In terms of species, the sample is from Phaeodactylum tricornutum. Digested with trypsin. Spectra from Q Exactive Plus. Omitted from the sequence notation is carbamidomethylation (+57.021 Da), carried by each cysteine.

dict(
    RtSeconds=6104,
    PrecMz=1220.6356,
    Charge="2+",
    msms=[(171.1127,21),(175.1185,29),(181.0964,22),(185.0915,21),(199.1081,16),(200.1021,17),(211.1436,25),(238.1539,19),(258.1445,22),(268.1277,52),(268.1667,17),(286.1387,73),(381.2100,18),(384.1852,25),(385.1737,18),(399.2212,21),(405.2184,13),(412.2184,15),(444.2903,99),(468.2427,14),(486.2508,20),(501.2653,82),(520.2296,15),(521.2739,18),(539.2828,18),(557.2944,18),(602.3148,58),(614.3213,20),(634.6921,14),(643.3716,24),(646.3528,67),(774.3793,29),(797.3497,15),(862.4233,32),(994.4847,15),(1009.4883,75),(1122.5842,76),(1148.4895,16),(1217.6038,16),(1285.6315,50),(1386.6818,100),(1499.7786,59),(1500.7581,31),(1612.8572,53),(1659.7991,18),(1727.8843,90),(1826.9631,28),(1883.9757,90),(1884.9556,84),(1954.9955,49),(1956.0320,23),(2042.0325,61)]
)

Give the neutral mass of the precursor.
2439.257 Da, where the mass equals 2 times (m/z − 1.00728).

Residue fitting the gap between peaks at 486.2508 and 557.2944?
A gap of 71.0436 fits alanine (A), residue mass 71.0371.

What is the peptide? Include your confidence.
SPTLSAGVDLLTYLFTDSDGLVR
Assignment confidence: almost certain
Not ruled out: none found

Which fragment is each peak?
{"171.1127": "internal GL", "175.1185": "y1", "181.0964": "internal PT-H2O", "185.0915": "b2", "199.1081": "internal PT", "258.1445": "a3", "268.1277": "b3-H2O", "286.1387": "b3", "381.2100": "b4-H2O", "399.2212": "b4", "444.2903": "y4", "468.2427": "b5-H2O", "486.2508": "b5", "539.2828": "b6-H2O", "557.2944": "b6", "614.3213": "b7", "646.3528": "y6", "862.4233": "y8", "1009.4883": "y9", "1122.5842": "y10", "1285.6315": "y11", "1386.6818": "y12", "1499.7786": "y13", "1612.8572": "y14", "1727.8843": "y15", "1826.9631": "y16", "1883.9757": "y17", "1954.9955": "y18", "2042.0325": "y19"}

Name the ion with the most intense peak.
The m/z 1386.6818 peak is y12, meaning the last 12 residues (TYLFTDSDGLVR), charge 1+.